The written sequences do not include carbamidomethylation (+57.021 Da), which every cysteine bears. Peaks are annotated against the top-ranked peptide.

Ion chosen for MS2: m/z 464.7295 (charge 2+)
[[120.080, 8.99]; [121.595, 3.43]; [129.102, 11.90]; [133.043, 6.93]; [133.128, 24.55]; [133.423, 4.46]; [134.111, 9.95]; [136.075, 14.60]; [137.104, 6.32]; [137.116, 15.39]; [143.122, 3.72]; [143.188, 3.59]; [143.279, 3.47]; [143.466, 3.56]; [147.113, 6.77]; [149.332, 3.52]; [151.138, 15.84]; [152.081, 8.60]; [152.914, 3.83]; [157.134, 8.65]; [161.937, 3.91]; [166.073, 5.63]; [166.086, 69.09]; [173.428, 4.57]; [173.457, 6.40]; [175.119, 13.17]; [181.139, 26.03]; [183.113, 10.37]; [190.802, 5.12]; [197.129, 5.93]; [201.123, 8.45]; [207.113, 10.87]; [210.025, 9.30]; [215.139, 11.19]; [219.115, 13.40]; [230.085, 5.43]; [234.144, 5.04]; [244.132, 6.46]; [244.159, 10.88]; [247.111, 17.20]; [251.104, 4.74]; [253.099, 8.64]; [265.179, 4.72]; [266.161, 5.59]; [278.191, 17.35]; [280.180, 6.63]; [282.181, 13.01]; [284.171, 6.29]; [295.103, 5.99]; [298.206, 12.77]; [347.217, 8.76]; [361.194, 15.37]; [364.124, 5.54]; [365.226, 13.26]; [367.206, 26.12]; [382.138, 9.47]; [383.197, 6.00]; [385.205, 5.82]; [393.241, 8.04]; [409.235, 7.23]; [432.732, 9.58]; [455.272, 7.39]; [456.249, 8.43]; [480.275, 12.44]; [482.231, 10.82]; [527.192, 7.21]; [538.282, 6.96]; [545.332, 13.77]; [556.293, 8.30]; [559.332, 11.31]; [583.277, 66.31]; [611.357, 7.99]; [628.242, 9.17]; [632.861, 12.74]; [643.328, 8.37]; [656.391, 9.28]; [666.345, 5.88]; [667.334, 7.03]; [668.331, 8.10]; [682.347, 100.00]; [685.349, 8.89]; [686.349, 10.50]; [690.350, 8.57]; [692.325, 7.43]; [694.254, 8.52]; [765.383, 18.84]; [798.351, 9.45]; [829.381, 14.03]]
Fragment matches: {"y1": 181.139, "y3": 367.206, "y4": 482.231, "y5": 583.277, "y6": 682.347, "y7": 829.381, "b2": 247.111, "y7-CH4SO": 765.383, "b2-CH4SO": 183.113, "b3-CH4SO": 282.181, "a2": 219.115, "precursor-CH4SO++": 432.732}
Suggested sequence: VM(+15.99)VTDADR(+6.02)
Confidence in the match: 99%
PTMs: oxidation on M2 and a heavy SILAC label on R8
Matched intensity: 32%
Backbone bonds with an ion: 6 of 7
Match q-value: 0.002
From protein: General transcription factor II-I (GTF2I, P78347)
Protein's organism: Homo sapiens
Measured neutral mass: 927.444 Da

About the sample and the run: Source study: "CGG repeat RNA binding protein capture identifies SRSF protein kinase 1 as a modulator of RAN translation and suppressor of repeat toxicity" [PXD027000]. Organism(s): Homo sapiens. Recorded for this sample: strain: HEK293T; material: cells; extract: FLAG pull-down of PP7-tagged RNA. Protease used: trypsin. The peptide ions were fragmented by HCD; the mass spectrometer was Orbitrap Fusion.